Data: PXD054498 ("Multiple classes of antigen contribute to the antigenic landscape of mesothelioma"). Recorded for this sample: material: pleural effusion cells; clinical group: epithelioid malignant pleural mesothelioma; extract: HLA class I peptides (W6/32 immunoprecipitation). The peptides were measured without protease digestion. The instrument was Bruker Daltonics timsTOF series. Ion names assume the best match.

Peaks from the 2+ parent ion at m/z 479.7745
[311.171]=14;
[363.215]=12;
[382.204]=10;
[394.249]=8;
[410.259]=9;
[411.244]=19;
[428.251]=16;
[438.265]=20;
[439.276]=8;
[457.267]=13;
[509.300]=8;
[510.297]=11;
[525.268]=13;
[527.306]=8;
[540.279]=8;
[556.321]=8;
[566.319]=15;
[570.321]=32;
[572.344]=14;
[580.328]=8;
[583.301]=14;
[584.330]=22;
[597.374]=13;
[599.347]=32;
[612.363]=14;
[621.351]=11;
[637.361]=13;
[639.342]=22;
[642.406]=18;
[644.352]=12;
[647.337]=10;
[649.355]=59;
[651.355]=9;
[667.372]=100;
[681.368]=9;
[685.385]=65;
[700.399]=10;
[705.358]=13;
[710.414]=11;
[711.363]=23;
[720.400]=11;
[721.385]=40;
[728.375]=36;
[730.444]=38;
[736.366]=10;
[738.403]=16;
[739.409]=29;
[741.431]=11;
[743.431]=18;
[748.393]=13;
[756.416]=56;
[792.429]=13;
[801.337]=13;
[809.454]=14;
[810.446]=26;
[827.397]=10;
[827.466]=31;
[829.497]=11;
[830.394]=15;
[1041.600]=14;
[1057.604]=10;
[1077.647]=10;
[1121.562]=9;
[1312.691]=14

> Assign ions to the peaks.
667.37: b6-H2O | 685.39: b6 | 756.42: b7 | 730.44: y7 | 827.47: b8 | 739.41: b7-NH3 | 810.45: b8-NH3 | 584.33: b5 | 438.27: b4-H2O | 738.40: b7-H2O | 566.32: b5-H2O | 809.45: b8-H2O | 457.27: int. KVQT | 829.50: y8 | 439.28: b4-H2O M+1

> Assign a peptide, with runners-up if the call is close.
1. EVKVQTAAL (99%)

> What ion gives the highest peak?
m/z: 667.372 | Ion: b6-H2O | Description: the first 6 residues (EVKVQT), charge 1+ after loss of water